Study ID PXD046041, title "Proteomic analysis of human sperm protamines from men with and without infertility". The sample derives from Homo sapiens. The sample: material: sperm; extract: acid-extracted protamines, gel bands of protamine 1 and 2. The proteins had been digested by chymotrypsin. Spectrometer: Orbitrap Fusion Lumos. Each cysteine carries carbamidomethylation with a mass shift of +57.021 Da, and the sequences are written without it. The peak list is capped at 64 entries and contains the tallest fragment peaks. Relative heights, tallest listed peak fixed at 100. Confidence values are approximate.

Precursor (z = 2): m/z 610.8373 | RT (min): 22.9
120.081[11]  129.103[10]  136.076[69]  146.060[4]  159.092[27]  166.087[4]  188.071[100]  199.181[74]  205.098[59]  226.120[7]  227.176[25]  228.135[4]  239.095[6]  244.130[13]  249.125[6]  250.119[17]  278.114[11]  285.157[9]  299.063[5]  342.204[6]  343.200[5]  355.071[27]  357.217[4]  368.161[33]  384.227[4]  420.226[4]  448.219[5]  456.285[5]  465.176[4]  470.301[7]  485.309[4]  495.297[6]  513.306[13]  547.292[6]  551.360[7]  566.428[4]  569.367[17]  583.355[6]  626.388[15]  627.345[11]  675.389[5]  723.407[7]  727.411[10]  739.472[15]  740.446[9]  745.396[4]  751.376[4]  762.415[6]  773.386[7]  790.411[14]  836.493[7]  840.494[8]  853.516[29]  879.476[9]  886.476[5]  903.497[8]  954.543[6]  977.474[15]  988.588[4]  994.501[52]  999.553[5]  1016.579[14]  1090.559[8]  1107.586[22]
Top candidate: ILDKVGINYW - very strong
PTMs: none | Formula: C59H89N13O15 | Theoretical neutral mass: 1219.6601 Da | Matched intensity: 65% | Bond coverage: 9 of 9 | From protein: Alpha-lactalbumin (LALBA, P00711) | Species: Bos taurus | Specificity: one end was not made by the enzyme | Residues the ladder does not order: none
Fragment assignments:
ion	m/z
Imm-Y	136.076
Imm-W	159.092
a2	199.181
y1	205.098
b2	227.176
internal-IN	228.135
internal-DK	244.130
internal-NY-CO	250.119
internal-NY	278.114
internal-GIN	285.157
b3	342.204
internal-DKV	343.200
internal-LDK	357.217
y2	368.161
internal-VGIN	384.227
internal-GINY	448.219
internal-LDKV	456.285
y3-NH3	465.176
b4	470.301
b5-H2O	551.360
b5	569.367
b6	626.388
b7	739.472
y6	751.376
b8-NH3	836.493
b8	853.516
y7	879.476
y8-NH3	977.474
a9	988.588
y8	994.501
b9-NH3	999.553
b9	1016.579
y9-NH3	1090.559
y9	1107.586